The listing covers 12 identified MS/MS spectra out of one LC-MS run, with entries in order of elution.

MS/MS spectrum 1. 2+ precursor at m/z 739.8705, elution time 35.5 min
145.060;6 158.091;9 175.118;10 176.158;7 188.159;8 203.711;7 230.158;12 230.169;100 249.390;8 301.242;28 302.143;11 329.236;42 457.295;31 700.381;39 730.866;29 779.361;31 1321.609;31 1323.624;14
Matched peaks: 230.169 is tag ion; 329.236 is b1; 700.381 is b4; 779.361 is y8; 457.295 is b2; 730.866 is precursor-H2O²⁺; 301.242 is a1; 302.143 is y3-NH3; 175.118 is y1; 158.091 is y1-NH3; 145.060 is SG internal
Best hit: [TMT6plex]-VQQDTQSSGGSR, 0.90
Formula: C55[13C]4H100N19[15N]O24 | Theoretical neutral mass: 1477.7324 Da | Precursor error: -4.0 ppm | Protein's organism: Rattus norvegicus | Order taken from the database: Q3-D4, T5-S11

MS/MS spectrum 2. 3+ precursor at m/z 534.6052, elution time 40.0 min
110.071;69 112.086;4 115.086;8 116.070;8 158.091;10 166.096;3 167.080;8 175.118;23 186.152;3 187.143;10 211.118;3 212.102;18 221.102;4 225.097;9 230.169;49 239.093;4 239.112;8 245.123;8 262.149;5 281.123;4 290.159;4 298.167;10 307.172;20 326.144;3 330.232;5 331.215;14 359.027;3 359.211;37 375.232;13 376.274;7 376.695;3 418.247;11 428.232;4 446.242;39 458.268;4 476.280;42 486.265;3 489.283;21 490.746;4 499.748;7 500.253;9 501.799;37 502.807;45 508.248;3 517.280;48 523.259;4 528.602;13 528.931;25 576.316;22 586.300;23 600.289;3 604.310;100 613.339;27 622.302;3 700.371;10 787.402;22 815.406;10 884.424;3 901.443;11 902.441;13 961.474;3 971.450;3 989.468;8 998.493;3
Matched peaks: 604.310 is b4; 110.071 is immonium H; 230.169 is tag ion; 517.280 is b3; 476.280 is y4; 446.242 is b2; 359.211 is b1; 613.339 is y5; 528.931 is precursor-NH3³⁺; 586.300 is b4-H2O; 175.118 is y1; 787.402 is y7; 576.316 is a4; 489.283 is a3; 307.172 is y5²⁺; 212.102 is PN internal; 331.215 is a1; 375.232 is y3; 528.602 is precursor-H2O³⁺; 902.441 is b7; 901.443 is y8; 418.247 is a2; 298.167 is y5-H2O²⁺; 815.406 is b6; 158.091 is y1-NH3; 700.371 is y6; 225.097 is SH internal; 245.123 is y2-NH3; 989.468 is b8; 239.112 is HT internal; 499.748 is y9²⁺; 262.149 is y2; 221.102 is HT-H2O internal; 112.086 is immonium R-NH3; 428.232 is b2-H2O; 458.268 is y4-H2O; 490.746 is y9-H2O²⁺; 326.144 is SHT internal; 971.450 is b8-H2O; 998.493 is y9; 884.424 is b7-H2O; 961.474 is a8; 211.118 is HT-CO internal; 622.302 is y12²⁺
Best hit: [TMT6plex]-ESASPNSSHTLSR, 0.99
Formula: C62[13C]4H109N20[15N]O25 | Theoretical neutral mass: 1600.8008 Da | Precursor error: -4.4 ppm | Protein's organism: Rattus norvegicus | Order taken from the database: none

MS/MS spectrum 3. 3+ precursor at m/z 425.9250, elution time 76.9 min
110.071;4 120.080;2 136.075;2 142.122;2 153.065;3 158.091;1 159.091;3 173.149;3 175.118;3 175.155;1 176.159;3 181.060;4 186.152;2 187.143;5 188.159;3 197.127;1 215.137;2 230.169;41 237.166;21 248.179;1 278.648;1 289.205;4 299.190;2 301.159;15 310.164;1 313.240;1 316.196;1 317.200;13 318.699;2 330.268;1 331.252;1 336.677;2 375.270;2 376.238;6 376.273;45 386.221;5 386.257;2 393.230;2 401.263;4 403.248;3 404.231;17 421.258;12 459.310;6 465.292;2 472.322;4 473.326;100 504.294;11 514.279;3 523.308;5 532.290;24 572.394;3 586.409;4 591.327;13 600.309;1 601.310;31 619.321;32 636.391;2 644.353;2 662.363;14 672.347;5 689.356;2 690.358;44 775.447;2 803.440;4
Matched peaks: 473.326 is y2; 376.273 is y1; 690.358 is b5; 230.169 is tag ion; 619.321 is b4; 601.310 is b4-H2O; 532.290 is b3; 237.166 is y2²⁺; 404.231 is b2; 662.363 is a5; 317.200 is b1; 591.327 is a4; 504.294 is a3; 376.238 is a2; 672.347 is b5-H2O; 386.221 is b2-H2O; 289.205 is a1; 803.440 is b6; 586.409 is y3; 514.279 is b3-H2O; 775.447 is a6
Best hit: [TMT6plex]-SSQSALPK[TMT6plex], 0.99
Formula: C50[13C]8H100N12[15N]2O17 | Theoretical neutral mass: 1274.7600 Da | Precursor error: -5.3 ppm | Protein's organism: Rattus norvegicus | Order taken from the database: none

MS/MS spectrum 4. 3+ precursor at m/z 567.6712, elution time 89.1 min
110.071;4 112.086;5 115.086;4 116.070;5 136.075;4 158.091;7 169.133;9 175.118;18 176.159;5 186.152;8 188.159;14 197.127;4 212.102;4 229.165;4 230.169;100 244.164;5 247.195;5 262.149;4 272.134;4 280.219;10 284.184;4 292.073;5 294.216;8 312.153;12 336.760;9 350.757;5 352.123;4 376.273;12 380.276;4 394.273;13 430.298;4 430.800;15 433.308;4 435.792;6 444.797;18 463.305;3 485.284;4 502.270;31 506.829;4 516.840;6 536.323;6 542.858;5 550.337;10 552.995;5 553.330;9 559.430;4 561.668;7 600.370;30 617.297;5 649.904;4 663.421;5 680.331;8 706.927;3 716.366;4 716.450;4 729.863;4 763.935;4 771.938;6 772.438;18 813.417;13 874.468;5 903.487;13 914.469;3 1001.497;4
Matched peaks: 230.169 is tag ion; 502.270 is y4; 600.370 is b7²⁺; 175.118 is y1; 444.797 is b4²⁺; 394.273 is b3²⁺; 813.417 is y7; 312.153 is PVD internal; 294.216 is b1²⁺; 561.668 is precursor-H2O³⁺; 158.091 is y1-NH3; 435.792 is b4-H2O²⁺; 617.297 is y5; 350.757 is b2²⁺; 112.086 is immonium R-NH3; 542.858 is b6²⁺; 272.134 is y2-NH3; 559.430 is a1; 1001.497 is y9; 716.366 is y6; 649.904 is b8²⁺; 914.469 is y8; 706.927 is b9²⁺
Best hit: [TMT6plex]-K[TMT6plex]ISTPVDVNNR, 0.99
Formula: C68[13C]8H131N19[15N]2O22 | Theoretical neutral mass: 1699.9987 Da | Precursor error: -4.0 ppm | Order taken from the database: none

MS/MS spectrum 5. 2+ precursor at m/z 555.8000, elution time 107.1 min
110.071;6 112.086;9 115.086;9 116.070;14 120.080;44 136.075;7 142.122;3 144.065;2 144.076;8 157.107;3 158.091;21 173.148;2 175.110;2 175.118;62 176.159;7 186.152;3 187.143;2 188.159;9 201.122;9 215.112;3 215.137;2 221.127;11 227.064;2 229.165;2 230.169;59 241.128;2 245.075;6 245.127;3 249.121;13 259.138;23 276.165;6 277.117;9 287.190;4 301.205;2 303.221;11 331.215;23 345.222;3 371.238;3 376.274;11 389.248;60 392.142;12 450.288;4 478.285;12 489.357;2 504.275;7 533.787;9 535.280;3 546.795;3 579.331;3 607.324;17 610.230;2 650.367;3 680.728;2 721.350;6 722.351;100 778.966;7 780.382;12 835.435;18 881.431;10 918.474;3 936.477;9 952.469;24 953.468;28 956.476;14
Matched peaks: 722.351 is b4; 175.118 is y1; 389.248 is y3; 230.169 is tag ion; 120.080 is immonium F; 331.215 is b1; 259.138 is y2-NH3; 158.091 is y1-NH3; 835.435 is b5; 607.324 is b3; 249.121 is FE-CO internal; 392.142 is FED internal; 780.382 is y6; 478.285 is b2; 303.221 is a1; 936.477 is b6; 112.086 is immonium R-NH3; 277.117 is FE internal; 504.275 is y4; 276.165 is y2; 245.075 is ED internal; 450.288 is a2; 546.795 is precursor-H2O²⁺; 918.474 is b6-H2O; 579.331 is a3; 157.107 is y1-H2O; 371.238 is y3-H2O; 215.137 is IT internal; 187.143 is IT-CO internal; 227.064 is ED-H2O internal
Best hit: [TMT6plex]-TFEDITR, 0.99
Formula: C46[13C]4H80N11[15N]O16 | Theoretical neutral mass: 1109.5920 Da | Precursor error: -5.9 ppm | Protein's organism: Rattus norvegicus | Order taken from the database: none

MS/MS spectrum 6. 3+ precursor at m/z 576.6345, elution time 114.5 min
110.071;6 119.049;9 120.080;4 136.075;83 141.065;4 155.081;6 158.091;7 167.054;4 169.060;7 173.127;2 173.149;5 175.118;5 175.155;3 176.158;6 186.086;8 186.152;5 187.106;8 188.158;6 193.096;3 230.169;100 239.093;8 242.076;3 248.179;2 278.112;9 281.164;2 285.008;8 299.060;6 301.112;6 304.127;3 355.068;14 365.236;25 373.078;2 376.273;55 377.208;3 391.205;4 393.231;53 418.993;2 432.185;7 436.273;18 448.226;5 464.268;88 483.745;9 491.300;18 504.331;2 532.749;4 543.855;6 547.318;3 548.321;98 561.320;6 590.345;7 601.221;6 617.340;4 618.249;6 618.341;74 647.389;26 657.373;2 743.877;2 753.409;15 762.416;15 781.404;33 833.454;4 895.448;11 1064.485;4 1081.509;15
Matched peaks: 230.169 is tag ion; 548.321 is y3; 464.268 is b2; 136.075 is immonium Y; 618.341 is b4; 376.273 is y1; 393.231 is b1; 781.404 is b5; 647.389 is y4; 365.236 is a1; 491.300 is y2; 436.273 is a2; 762.416 is y5; 1081.509 is b8; 753.409 is a5; 895.448 is b6; 278.112 is YN internal; 186.086 is NA internal; 590.345 is a4; 432.185 is PGYN internal; 158.091 is NA-CO internal; 618.249 is PGYNAD internal; 301.112 is NAD internal; 155.081 is PG internal; 561.320 is b3; 1064.485 is b8-NH3; 833.454 is y6
Best hit: [TMT6plex]-YAPGYNADVGDK[TMT6plex], 0.99
Formula: C72[13C]8H120N16[15N]2O24 | Theoretical neutral mass: 1726.8932 Da | Precursor error: -6.7 ppm | Order taken from the database: none

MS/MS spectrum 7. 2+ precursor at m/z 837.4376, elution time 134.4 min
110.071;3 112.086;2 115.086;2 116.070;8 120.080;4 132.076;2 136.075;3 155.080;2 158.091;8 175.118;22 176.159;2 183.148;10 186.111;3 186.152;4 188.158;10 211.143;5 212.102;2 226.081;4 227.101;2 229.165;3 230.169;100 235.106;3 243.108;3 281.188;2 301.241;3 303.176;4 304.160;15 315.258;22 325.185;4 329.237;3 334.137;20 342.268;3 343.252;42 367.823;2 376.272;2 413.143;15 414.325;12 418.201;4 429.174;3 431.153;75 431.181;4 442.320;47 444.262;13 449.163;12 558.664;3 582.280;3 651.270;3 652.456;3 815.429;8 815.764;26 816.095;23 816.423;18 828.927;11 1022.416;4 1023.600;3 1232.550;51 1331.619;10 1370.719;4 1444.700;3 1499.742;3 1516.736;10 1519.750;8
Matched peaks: 230.169 is tag ion; 1232.550 is y10; 442.320 is b2; 343.252 is b1; 315.258 is a1; 175.118 is y1; 304.160 is y2; 414.325 is a2; 828.927 is precursor-NH3²⁺; 1331.619 is y11; 158.091 is y1-NH3; 325.185 is PLN internal; 1370.719 is b10; 1022.416 is y8; 1499.742 is b11; 1023.600 is b7; 651.270 is y5; 652.456 is b4; 112.086 is immonium R-NH3
Best hit: [TMT6plex]-LVPLNQESMEER, 0.99
Formula: C68[13C]4H121N18[15N]O24S | Theoretical neutral mass: 1672.8657 Da | Precursor error: -3.0 ppm | Protein's organism: Rattus norvegicus | Order taken from the database: P3-L4, N5-E7, S8-E10

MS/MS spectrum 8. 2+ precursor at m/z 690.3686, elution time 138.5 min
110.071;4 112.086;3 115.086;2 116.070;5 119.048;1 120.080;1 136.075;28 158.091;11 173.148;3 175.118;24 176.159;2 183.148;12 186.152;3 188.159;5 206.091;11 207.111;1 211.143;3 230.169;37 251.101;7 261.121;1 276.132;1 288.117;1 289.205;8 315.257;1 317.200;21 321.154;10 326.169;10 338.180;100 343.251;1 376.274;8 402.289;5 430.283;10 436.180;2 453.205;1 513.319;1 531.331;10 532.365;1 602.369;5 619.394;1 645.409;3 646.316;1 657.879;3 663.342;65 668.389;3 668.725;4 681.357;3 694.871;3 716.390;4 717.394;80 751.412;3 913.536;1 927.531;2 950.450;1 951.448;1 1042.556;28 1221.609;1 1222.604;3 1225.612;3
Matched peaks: 338.180 is y2; 717.394 is b5; 663.342 is y5; 230.169 is tag ion; 136.075 is immonium Y; 1042.556 is b8; 175.118 is y1; 317.200 is b1; 183.148 is PL-CO internal; 158.091 is y1-NH3; 430.283 is b2; 531.331 is b3; 326.169 is DPL internal; 321.154 is y2-NH3; 289.205 is a1; 602.369 is b4; 402.289 is a2; 112.086 is immonium R-NH3; 211.143 is PL internal; 681.357 is precursor-H2O²⁺; 927.531 is b7; 436.180 is y3-NH3; 646.316 is y5-NH3; 288.117 is TAD internal; 951.448 is y8 isotope; 453.205 is y3; 513.319 is b3-H2O; 950.450 is y8
Best hit: [TMT6plex]-SITADPLDYR, 0.99
Formula: C58[13C]4H99N14[15N]O20 | Theoretical neutral mass: 1378.7295 Da | Precursor error: -5.0 ppm | Order taken from the database: P6-L7

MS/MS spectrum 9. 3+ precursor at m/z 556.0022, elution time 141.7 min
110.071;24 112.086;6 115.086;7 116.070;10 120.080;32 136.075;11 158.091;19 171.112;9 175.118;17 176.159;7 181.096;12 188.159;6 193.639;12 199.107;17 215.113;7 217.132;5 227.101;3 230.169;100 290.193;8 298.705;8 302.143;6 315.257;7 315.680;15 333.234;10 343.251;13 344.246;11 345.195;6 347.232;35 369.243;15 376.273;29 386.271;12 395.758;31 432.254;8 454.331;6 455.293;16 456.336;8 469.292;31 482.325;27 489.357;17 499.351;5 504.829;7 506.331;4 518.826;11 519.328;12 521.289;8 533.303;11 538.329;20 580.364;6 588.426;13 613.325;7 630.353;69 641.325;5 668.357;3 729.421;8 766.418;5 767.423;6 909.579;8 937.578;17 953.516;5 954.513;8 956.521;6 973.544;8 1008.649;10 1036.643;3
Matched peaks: 230.169 is tag ion; 630.353 is y6; 347.232 is b4²⁺; 120.080 is immonium F; 469.292 is b6²⁺; 395.758 is b5²⁺; 482.325 is b2-NH3; 158.091 is y1-NH3; 937.578 is b6; 199.107 is PT internal; 175.118 is y1; 315.680 is y6²⁺; 519.328 is b7²⁺ isotope; 386.271 is b1; 181.096 is PT-H2O internal; 193.639 is b1²⁺; 533.303 is y5; 518.826 is b7²⁺; 1008.649 is a7; 171.112 is PT-CO internal; 432.254 is y4; 909.579 is a6; 729.421 is y7; 290.193 is b3-NH3²⁺; 298.705 is b3²⁺; 973.544 is y9; 613.325 is y6-NH3; 215.113 is y2-NH3; 112.086 is immonium R-NH3; 956.521 is y9-NH3; 302.143 is y3-NH3; 499.351 is b2; 1036.643 is b7
Best hit: [TMT6plex]-RLPPPFVPTLSGR, 0.99
Formula: C75[13C]4H129N20[15N]O18 | Theoretical neutral mass: 1664.9929 Da | Precursor error: -4.9 ppm | Order taken from the database: L10-G12

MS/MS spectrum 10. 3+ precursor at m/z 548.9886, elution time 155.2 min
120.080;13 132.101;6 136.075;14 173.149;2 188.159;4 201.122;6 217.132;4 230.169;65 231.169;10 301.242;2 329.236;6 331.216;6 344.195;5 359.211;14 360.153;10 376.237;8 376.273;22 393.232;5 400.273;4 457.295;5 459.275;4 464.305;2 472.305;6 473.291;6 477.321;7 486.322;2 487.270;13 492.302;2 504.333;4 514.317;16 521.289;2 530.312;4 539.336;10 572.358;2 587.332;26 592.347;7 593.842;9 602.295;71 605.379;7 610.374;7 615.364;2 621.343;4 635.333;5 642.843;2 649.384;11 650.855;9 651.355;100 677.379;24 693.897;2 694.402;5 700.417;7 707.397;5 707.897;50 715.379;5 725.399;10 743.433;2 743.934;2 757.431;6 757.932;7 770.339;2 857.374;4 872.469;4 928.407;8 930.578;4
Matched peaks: 651.355 is b7²⁺; 602.295 is b3; 230.169 is tag ion; 707.897 is b8²⁺; 587.332 is NK[TMT6plex]D internal; 359.211 is b1; 487.270 is b2; 231.169 is y2; 593.842 is b6²⁺; 757.932 is b9²⁺ isotope; 700.417 is DINK[TMT6plex] internal; 331.216 is a1; 757.431 is b9²⁺; 473.291 is K[TMT6plex]D internal; 472.305 is NK[TMT6plex] internal; 132.101 is y1; 715.379 is b4; 459.275 is y4; 930.578 is y6; 642.843 is b7-NH3²⁺
Best hit: [TMT6plex]-EQDINK[TMT6plex]DLVI, 0.99
Formula: C67[13C]8H127N15[15N]2O23 | Theoretical neutral mass: 1643.9500 Da | Precursor error: -3.6 ppm | Order taken from the database: N5-K6

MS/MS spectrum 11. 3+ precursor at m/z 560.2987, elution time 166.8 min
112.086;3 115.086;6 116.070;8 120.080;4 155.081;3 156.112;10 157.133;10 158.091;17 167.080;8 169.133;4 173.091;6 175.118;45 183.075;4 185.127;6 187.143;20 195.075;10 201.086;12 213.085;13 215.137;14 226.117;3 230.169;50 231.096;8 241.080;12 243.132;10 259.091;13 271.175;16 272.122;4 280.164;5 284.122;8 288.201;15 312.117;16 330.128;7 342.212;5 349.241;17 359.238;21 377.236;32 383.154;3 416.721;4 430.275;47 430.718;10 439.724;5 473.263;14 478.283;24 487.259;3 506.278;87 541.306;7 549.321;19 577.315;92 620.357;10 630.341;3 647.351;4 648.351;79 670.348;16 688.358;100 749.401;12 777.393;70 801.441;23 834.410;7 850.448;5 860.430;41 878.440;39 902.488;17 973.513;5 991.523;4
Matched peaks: 688.358 is y6; 577.315 is b3; 506.278 is b2; 648.351 is b4; 777.393 is b5; 230.169 is tag ion; 430.275 is y4; 175.118 is y1; 860.430 is b6-H2O; 878.440 is b6; 377.236 is b1; 478.283 is a2; 801.441 is y7; 359.238 is y3; 187.143 is TL-CO internal; 549.321 is a3; 349.241 is a1; 902.488 is y8; 158.091 is y1-NH3; 271.175 is y2-NH3; 670.348 is y6-H2O; 312.117 is EEA-H2O internal; 288.201 is y2; 215.137 is TL internal; 259.091 is EE internal; 213.085 is ET-H2O internal; 749.401 is a5; 241.080 is EE-H2O internal; 201.086 is EA internal; 243.132 is LE internal; 620.357 is a4; 157.133 is AL-CO internal; 231.096 is ET internal; 541.306 is y5-H2O; 330.128 is EEA internal; 173.091 is EA-CO internal; 185.127 is AL internal; 342.212 is y3-NH3; 850.448 is a6; 280.164 is y5²⁺; 973.513 is b7-H2O; 991.523 is b7; 183.075 is EA-H2O internal; 120.080 is immonium F; 272.122 is EAA internal; 112.086 is immonium R-NH3; 630.341 is b4-H2O
Best hit: [TMT6plex]-FEAAETLEEAALR, 0.99
Formula: C71[13C]4H120N17[15N]O25 | Theoretical neutral mass: 1677.8777 Da | Precursor error: -2.0 ppm | Order taken from the database: none

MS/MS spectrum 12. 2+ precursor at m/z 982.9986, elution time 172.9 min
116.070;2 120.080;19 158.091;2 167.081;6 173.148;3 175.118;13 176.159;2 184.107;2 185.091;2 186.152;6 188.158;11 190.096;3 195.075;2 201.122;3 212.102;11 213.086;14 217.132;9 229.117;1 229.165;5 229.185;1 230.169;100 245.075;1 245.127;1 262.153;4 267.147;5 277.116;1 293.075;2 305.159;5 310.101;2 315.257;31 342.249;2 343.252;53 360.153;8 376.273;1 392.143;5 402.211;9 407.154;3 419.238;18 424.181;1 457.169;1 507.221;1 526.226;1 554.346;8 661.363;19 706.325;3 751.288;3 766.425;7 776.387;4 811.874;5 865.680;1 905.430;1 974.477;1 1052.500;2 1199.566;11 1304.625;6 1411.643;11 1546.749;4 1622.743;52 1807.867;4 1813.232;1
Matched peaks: 230.169 is tag ion; 343.252 is b1; 1622.743 is y13; 315.257 is a1; 661.363 is y5; 120.080 is immonium F; 419.238 is y3; 213.086 is PD internal; 175.118 is y1; 212.102 is PN internal; 1199.566 is y9; 1411.643 is y11; 402.211 is y3-NH3; 217.132 is PF-CO internal; 554.346 is b3; 360.153 is PDF internal; 766.425 is b5; 1304.625 is b9; 305.159 is y2-NH3; 392.143 is FED internal; 811.874 is y13²⁺; 776.387 is y6; 1546.749 is b11; 706.325 is y11²⁺; 751.288 is PDFFED internal; 201.122 is DL-CO internal; 185.091 is PD-CO internal; 158.091 is y1-NH3; 1052.500 is y8; 184.107 is PN-CO internal; 974.477 is precursor-NH3²⁺; 905.430 is y7; 229.117 is DL internal; 245.127 is PF internal; 277.116 is FE internal; 245.075 is ED internal; 424.181 is FFE internal; 507.221 is PDFF internal
Best hit: [TMT6plex]-IPNPDFFEDLEPFR, 0.99
Formula: C90[13C]4H134N19[15N]O26 | Theoretical neutral mass: 1963.9883 Da | Precursor error: -2.9 ppm | Protein's organism: Rattus norvegicus | Order taken from the database: P2-N3, P4-D5, L10-E11, P12-F13

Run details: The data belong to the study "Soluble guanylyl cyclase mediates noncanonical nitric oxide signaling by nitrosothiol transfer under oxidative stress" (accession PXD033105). The study covers Mus musculus and Rattus norvegicus. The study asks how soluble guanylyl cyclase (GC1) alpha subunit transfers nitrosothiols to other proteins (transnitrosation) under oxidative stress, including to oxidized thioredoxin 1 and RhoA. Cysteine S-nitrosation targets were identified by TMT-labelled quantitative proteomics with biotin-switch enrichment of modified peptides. Digest: trypsin. Source instrument: Q Exactive HF.